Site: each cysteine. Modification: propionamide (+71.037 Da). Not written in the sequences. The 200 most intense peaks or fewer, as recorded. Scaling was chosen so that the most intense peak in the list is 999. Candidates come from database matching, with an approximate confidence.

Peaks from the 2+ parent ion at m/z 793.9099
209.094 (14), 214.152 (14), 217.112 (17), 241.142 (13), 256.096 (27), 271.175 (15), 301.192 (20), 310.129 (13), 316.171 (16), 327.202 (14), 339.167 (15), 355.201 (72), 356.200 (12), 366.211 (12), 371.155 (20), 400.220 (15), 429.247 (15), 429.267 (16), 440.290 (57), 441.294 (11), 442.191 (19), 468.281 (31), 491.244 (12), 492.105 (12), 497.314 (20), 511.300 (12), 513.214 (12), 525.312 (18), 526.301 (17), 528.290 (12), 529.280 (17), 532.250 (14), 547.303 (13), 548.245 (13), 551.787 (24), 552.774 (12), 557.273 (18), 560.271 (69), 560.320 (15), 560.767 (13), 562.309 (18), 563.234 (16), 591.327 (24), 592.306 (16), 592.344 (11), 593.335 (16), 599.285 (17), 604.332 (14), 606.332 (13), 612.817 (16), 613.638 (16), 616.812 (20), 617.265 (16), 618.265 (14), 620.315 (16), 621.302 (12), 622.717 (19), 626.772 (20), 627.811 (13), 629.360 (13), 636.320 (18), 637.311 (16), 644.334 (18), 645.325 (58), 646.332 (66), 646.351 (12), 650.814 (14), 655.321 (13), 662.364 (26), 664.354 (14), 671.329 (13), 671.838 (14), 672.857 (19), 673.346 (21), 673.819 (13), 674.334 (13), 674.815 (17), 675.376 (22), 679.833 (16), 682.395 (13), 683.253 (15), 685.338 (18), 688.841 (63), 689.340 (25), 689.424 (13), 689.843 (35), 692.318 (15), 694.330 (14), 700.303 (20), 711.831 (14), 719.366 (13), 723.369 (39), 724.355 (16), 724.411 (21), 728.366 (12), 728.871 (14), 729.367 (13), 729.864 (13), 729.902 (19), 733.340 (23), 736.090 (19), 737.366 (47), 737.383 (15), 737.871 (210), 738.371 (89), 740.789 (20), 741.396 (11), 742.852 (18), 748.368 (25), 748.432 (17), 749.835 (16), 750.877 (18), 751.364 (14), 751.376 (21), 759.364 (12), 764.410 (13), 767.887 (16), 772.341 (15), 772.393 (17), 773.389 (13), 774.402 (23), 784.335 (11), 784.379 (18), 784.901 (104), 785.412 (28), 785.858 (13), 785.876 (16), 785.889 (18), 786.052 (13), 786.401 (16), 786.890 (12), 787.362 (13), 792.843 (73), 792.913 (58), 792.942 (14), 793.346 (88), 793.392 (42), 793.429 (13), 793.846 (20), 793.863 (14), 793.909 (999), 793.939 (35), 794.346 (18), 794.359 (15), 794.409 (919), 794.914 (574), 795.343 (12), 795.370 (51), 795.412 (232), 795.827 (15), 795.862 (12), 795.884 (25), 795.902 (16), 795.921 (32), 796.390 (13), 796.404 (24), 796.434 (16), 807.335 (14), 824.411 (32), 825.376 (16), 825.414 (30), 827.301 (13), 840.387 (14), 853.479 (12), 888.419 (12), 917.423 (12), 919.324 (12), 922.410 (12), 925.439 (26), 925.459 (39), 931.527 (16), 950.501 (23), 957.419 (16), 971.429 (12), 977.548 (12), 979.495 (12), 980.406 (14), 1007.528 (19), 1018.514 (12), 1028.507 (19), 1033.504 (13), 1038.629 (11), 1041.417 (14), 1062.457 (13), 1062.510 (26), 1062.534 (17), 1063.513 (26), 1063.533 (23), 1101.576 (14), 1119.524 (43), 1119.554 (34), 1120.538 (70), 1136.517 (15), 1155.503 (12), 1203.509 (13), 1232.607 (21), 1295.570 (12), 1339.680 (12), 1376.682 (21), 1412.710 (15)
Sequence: LPSGIGHTTNCFLR
Confidence: 99%
Modified residues: only the fixed ones; Monoisotopic mass: 1585.8035 Da; Error: +1.1 ppm; Source protein: Mitofusin-2 (MFN2, O95140); Position in protein: 122-135; Organism: Homo sapiens; Precursor neutral mass: 1585.805 Da; Order not shown by the fragments: N10-L13
Interpreted peaks:
- y(5), 723.37
- y(6), 824.41
- y(7), 925.46
- y(8), 1062.51
- y(9), 1119.52
- y(9)^2, 560.27
- y(10), 1232.61
- y(10)^2, 616.81
- y(11)^2, 645.33
- y(12), 1376.68
- y(12)^2, 688.84
- y(13)^2, 737.37
- b(4), 355.20
- b(5), 468.28
- b(6), 525.31
- b(7), 662.36
- b(13), 1412.71
- y(2)-NH3, 271.18
- y(11)-H2O^2, 636.32
- y(12)-H2O^2, 679.83
- y(13)-H2O^2, 728.37
- a(4), 327.20
- a(5), 440.29
- precursor-H2O^2, 784.90
- precursor^2, 793.91
- a(5)+i, 441.29
- y(12)^2+i, 689.34
- y(12)^2+2i, 689.84
- y(13)-H2O^2+i, 728.87
- y(13)-H2O^2+2i, 729.37
- y(13)-H2O^2+3i, 729.86
- y(6)+i, 825.41
- y(8)+i, 1063.51

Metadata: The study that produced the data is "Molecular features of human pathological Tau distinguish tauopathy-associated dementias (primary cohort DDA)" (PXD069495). Organism(s): Homo sapiens. Recorded for this sample: material: cerebral cortex; clinical group: chronic traumatic encephalopathy; extract: sarkosyl-insoluble fraction. The enzyme used for digestion was trypsin. The data come from timsTOF Pro.